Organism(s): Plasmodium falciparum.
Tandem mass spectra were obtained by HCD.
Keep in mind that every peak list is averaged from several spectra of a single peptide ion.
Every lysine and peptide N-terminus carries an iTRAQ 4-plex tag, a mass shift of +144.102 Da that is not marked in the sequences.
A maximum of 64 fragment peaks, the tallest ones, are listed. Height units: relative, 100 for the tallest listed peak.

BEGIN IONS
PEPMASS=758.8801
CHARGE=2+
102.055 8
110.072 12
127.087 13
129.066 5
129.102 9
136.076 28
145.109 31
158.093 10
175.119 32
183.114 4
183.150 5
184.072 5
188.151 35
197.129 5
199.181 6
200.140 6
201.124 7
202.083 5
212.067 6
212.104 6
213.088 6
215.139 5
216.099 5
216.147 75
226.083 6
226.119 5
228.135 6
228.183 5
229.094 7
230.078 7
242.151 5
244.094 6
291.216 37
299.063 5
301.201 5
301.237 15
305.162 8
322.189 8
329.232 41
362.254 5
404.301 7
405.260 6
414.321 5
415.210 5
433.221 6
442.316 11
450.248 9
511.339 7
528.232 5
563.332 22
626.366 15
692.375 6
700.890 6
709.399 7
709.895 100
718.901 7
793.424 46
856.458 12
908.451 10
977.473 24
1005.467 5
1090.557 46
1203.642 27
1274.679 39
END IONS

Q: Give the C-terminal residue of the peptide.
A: Residue: arginine (R).

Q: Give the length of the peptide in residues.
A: Number of residues: 11.

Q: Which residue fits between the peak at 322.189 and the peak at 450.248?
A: A gap of 128.059 fits glutamine (Q), residue mass 128.059.

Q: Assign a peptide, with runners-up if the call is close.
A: AILS[Phospho]DTEIQFR (confidence 99%)

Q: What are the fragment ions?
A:
175.119 → y1
322.189 → y2
450.248 → y3
563.332 → y4
692.375 → y5
793.424 → y6
908.451 → y7
216.147 → b1
329.232 → b2
442.316 → b3
158.093 → y1-NH3
305.162 → y2-NH3
433.221 → y3-NH3
977.473 → y8-H3PO4
1090.557 → y9-H3PO4
1203.642 → y10-H3PO4
511.339 → b4-H3PO4
626.366 → b5-H3PO4
856.458 → b7-H3PO4
188.151 → a1
301.237 → a2
414.321 → a3
709.895 → precursor-H3PO4++
242.151 → internal IQ
102.055 → imm E
145.109 → tag ion